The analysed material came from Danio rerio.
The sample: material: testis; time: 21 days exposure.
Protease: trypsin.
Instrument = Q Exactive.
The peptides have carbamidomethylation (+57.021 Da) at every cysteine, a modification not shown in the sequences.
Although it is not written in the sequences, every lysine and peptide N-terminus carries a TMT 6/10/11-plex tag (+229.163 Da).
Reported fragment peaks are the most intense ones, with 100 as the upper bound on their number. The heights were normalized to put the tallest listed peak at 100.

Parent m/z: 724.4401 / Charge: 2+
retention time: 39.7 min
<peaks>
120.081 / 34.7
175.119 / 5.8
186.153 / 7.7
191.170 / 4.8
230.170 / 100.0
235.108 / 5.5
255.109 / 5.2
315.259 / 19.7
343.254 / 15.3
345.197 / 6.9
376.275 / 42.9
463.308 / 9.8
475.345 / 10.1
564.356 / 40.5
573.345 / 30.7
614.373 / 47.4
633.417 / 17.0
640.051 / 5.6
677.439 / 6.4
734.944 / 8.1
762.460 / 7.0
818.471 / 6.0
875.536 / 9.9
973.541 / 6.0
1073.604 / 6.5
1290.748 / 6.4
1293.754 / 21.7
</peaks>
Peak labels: [(376.28, "y1 +K"), (475.35, "y2 +V"), (633.42, "y4 +GT"), (762.46, "y5 +E"), (875.54, "y6 +L"), (343.25, "b1 +L"), (573.35, "b3 +TE"), (973.54, "b7"), (315.26, "a1"), (230.17, "cleaved tag")]
ID: LTELEGTVK (very strong)
Mods: only the fixed ones; Error: -3.0 ppm; Intensity explained: 53%; Bond coverage: 6 of 8